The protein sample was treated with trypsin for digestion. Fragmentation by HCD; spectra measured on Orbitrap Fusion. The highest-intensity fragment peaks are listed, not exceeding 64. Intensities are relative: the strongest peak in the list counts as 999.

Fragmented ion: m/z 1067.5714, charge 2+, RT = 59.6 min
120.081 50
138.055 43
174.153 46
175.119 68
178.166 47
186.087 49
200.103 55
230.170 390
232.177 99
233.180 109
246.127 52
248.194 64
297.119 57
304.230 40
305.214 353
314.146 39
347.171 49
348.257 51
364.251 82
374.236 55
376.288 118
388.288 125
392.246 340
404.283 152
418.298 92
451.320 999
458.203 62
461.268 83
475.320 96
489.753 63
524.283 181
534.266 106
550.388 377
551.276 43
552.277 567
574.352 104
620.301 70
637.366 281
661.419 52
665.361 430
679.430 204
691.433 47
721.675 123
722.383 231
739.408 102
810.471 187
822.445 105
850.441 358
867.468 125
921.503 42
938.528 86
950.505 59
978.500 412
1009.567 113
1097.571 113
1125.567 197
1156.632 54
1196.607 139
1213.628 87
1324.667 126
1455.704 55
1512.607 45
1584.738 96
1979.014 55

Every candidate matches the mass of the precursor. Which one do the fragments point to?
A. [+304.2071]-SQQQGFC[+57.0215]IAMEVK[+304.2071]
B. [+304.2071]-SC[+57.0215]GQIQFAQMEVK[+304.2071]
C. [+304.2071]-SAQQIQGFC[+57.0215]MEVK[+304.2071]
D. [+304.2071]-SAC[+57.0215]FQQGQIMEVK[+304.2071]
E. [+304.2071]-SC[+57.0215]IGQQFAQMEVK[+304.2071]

E
Series b and y, matched ions: 8 for A, 16 for B, 8 for C, 8 for D and 18 for E.

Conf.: 99%
Ion assignments: 120.081 -> F immonium, 186.087 -> internal GQ, 200.103 -> internal AQ, 305.214 -> whole tag, 314.146 -> internal GQQ, 347.171 -> internal QFA, 364.251 -> a1, 392.246 -> b1, 451.320 -> y1, 524.283 -> a2, 534.266 -> b2-H2O, 550.388 -> y2, 552.277 -> b2, 637.366 -> a3, 661.419 -> y3-H2O, 665.361 -> b3, 679.430 -> y3, 722.383 -> b4, 810.471 -> y4, 822.445 -> a5, 850.441 -> b5, 921.503 -> y5-NH3, 938.528 -> y5, 950.505 -> a6, 978.500 -> b6, 1009.567 -> y6, 1097.571 -> a7, 1125.567 -> b7, 1156.632 -> y7, 1196.607 -> b8, 1324.667 -> b9, 1455.704 -> b10, 1584.738 -> b11